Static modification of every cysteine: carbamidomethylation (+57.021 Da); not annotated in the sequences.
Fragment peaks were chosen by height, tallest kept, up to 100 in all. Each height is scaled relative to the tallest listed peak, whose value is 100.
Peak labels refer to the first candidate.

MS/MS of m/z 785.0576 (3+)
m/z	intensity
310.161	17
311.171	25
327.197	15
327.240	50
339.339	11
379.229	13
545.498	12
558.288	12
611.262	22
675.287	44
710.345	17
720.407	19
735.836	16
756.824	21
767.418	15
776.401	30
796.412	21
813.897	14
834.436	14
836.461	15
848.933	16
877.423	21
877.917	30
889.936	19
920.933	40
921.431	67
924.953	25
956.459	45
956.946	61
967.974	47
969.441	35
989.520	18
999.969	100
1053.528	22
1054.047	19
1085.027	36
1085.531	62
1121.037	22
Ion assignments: y5 at 611.262; y12 2+ at 735.836; y15 2+ +GIL at 877.423; y16 2+ +S at 920.933; y17 2+ +A at 956.459; y18 2+ +S at 999.969; y20 2+ +GL at 1085.027; y18-CH4SO 2+ at 967.974; y16 2+ isotope at 921.431; y20 2+ isotope at 1085.531
Plausible peptides:
- LAGLSASGILCELVKDDGTM[Oxidation]MR - 0.45
- LAGLSASGILCELVKDDGTMM[Oxidation]R - 0.45
From protein: 3,4-dihydroxy-2-butanone 4-phosphate synthase (ribB, A0AAE6G099) | Location: 167-188 | Neutral mass: 2352.151 Da

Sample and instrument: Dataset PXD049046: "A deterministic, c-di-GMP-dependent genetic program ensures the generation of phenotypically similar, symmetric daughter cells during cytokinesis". The sample under study is from Myxococcus xanthus. Recorded for this sample: material: cells; treatment: biotin 100 µM and cephalexin 35 µg/ml; time: 4 h; medium: 1% CTT liquid medium; extract: streptavidin enrichment of biotinylated proteins, on-bead tryptic digest. Protease: trypsin. Instrument = Orbitrap Exploris 480; fragmentation = HCD.